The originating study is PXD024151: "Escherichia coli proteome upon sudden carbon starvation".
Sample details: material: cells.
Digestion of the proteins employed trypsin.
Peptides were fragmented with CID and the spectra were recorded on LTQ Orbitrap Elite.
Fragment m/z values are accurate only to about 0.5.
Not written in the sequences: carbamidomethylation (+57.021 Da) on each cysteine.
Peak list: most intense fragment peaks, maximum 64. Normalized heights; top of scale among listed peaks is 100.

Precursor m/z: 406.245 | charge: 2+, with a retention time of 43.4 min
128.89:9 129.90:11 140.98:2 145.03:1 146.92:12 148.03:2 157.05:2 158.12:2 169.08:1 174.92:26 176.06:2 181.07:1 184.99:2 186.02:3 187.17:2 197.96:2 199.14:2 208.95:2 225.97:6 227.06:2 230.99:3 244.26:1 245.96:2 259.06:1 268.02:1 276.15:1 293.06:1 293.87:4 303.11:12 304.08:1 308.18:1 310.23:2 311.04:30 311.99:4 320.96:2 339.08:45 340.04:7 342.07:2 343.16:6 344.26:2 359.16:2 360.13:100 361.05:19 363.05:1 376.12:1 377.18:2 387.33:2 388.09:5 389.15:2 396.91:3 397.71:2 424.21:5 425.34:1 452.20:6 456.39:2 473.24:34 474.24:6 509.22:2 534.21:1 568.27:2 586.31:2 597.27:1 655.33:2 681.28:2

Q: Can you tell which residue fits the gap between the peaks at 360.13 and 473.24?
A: The gap amounts to 113.11; the matching residue is leucine or isoleucine (L/I) at residue mass 113.08.

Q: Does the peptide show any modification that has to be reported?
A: Yes, this peptide has cyclisation to pyroglutamate on the N-terminus.

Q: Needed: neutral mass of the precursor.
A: Neutral mass: 810.475 Da; formula: (m/z − 1.00728) × 2.

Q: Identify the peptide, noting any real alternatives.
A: {"[Gln->pyro-Glu]-QNLLGKR": "99%"}

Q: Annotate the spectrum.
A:
174.92 y1
303.11 y2
360.13 y3
473.24 y4
586.31 y5
225.97 b2
339.08 b3
452.20 b4
157.05 y1-H2O
343.16 y3-NH3
311.04 a3
424.21 a4
361.05 y3 iso1
474.24 y4 iso1

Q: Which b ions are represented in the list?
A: b2, b3 and b4.